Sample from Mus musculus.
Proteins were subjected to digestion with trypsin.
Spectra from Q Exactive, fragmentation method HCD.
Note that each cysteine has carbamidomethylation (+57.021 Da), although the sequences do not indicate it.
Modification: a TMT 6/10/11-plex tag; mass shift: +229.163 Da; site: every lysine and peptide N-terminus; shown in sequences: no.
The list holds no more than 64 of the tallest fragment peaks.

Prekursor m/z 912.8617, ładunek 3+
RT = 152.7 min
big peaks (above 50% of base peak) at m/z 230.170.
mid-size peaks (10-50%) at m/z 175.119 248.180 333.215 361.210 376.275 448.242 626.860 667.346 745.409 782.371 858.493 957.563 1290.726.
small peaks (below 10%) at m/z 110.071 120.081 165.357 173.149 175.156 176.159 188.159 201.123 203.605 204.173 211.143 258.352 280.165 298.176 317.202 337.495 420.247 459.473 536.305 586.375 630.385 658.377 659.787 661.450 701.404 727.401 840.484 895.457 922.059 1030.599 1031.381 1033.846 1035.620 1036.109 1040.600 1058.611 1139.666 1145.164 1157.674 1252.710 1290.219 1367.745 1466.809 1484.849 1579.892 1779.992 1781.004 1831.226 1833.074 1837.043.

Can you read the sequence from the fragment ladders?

A neutral mass of 2735.563 Da follows from the precursor at m/z 912.8617 with charge 3+.

The y series is read from the C-terminus and starts from water plus a proton (19.018):
y1 376.275: +357.257 = K(+229.16)
y2 536.305: +160.030 = C(+57.02)
y3 667.346: +131.041 = M
y4 782.371: +115.025 = D
y5 895.457: +113.086 = L/I
y6 1252.710: +357.253 = K(+229.16)
y7 1367.745: +115.035 = D
y8 1466.809: +99.064 = V
y9 1579.892: +113.083 = L/I
y11 1779.992: +200.100 = a mass that would fit L/I + S, or T + V
From: last y ion; to: whole peptide (MH+); difference: 956.58 = a gap, left open

In the b series, reading runs from the N-terminus and begins at a proton (1.007):
b1 361.210: +360.203 = M with the terminal +229.16
b2 448.242: +87.032 = S
b4 658.377: +210.135 = a mass that would fit L/I + P
b5 745.409: +87.032 = S
b6 858.493: +113.084 = L/I
b7 957.563: +99.070 = V
b8 1058.611: +101.048 = T
b9 1157.674: +99.063 = V
b ion 1484.849: +327.175 = a gap, left open

These steps get as far as MS[210.135 Da]SLVTVLVDKLDMCK, leaving the gaps open. Leu and Ile weigh the same, so both are written L.

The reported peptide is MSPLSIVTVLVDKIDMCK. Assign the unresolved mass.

210.135 = PL (calculated 210.137)
Total: 2735.561 Da calculated, 2735.563 Da from the precursor.

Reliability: almost certain, 99%
Fragment assignments: whole tag = 230.170, b(2) = 448.242, b(1) = 361.210, y(6)^2+ = 626.860, y(3) = 667.346, b(5) = 745.409, b(6) = 858.493, a(1) = 333.215, y(1) = 376.275, y(4) = 782.371, b(7) = 957.563, a(2) = 420.247, b(4) = 658.377, y(2) = 536.305, y(7) = 1367.745, b(8)-18 = 1040.600, y(8) = 1466.809, internal SPL = 298.176, b(5)-18 = 727.401, y(5) = 895.457, b(8) = 1058.611, y(9) = 1579.892, b(9) = 1157.674, b(12) = 1484.849, internal LS = 201.123, y(6) = 1252.710, internal DKI = 586.375, y(11) M+1 = 1781.004, internal DKID = 701.404, b(6)-18 = 840.484, internal PL = 211.143, internal SPL-18 = 280.165, a(4) = 630.385, b(15)^2+ = 1035.620, b(9)-18 = 1139.666, y(16)^2+ = 1145.164, y(11) = 1779.992